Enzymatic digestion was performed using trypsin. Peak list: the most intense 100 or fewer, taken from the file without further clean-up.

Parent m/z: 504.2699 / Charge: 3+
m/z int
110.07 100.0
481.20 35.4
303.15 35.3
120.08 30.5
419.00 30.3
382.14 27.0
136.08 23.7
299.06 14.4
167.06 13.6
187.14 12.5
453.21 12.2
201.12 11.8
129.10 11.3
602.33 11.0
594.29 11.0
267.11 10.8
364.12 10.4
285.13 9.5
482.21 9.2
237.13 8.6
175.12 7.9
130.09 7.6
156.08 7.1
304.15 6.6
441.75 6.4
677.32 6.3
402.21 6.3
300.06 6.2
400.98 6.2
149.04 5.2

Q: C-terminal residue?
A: Phenylalanine, F.

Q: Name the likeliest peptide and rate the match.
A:
1) HEDVITTLSLVHF - very high

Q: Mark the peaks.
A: 110.07 (immonium H), 120.08 (immonium F), 201.12 (int. LS), 237.13 (int. VH), 267.11 (b2), 285.13 (y2-H2O), 303.15 (y2), 304.15 (y2 M+1), 364.12 (b3-H2O), 382.14 (b3), 402.21 (y3), 453.21 (a4), 481.20 (b4), 482.21 (b4 M+1), 594.29 (b5), 602.33 (y5), 677.32 (b6-H2O)

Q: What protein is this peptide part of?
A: RCG50100 (Aadacl2fm3l1, A6JVL1), residues 6 to 18.

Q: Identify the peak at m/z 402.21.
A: You are looking at y3 at m/z 402.21, which corresponds to the last 3 residues (VHF), charge 1+.

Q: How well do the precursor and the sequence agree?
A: The m/z should be 504.2682 in theory, so the error is +3.4 ppm.

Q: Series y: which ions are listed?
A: y2, y3 and y5.